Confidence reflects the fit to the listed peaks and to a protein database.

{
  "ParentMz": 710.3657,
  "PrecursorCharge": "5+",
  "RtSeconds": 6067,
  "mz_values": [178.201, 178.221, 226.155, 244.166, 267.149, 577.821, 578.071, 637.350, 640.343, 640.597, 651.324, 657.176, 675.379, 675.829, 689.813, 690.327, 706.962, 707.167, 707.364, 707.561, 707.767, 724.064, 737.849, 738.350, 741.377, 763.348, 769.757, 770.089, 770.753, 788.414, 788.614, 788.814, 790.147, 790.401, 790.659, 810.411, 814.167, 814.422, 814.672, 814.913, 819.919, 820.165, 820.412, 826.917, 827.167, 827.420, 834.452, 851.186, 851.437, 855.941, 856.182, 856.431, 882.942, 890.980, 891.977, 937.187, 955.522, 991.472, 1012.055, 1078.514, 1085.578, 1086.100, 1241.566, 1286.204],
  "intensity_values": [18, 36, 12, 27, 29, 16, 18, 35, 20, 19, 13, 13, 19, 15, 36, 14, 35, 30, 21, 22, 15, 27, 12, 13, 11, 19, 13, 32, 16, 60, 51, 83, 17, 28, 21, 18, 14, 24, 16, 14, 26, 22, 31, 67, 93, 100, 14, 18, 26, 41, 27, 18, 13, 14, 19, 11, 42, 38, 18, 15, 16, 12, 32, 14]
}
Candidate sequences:
1. FFAREPQDSYHFLPFSLPHRRPHFFFPK (confidence 90%)
Molecular formula: C174H235N45O37
Error: +0.9 ppm
Explained intensity: 30%
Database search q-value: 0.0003
Source protein: Clusterin (CLU, A0A5F7ZJ02)
Organism: Macaca mulatta
Neutral mass: 3546.792 Da
Peak assignments:
y2: 244.166
y15²⁺: 955.522
y15³⁺: 637.350
y16²⁺: 1012.055
y17²⁺: 1085.578
y17³⁺: 724.064
y18³⁺: 769.757
b5: 651.324
b8: 991.472
b9: 1078.514
b10: 1241.566
b11²⁺: 689.813
b12²⁺: 763.348
y2-H2O: 226.155
a2: 267.149
precursor-NH3⁵⁺: 706.962
precursor-NH3⁵⁺ M+1: 707.167
precursor-NH3⁵⁺ M+2: 707.364
precursor-NH3⁵⁺ M+3: 707.561
y18³⁺ M+1: 770.089

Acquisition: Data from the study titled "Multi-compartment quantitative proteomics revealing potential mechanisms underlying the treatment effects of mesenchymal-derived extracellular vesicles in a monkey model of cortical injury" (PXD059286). This one is from Macaca mulatta. The sample: material: depleted plasma; health: cortical injury of primary motor cortex; time: 14 days after injury (before second infusion). Peptides were generated by digestion with trypsin. Which instrument and fragmentation? Orbitrap Fusion Lumos and HCD.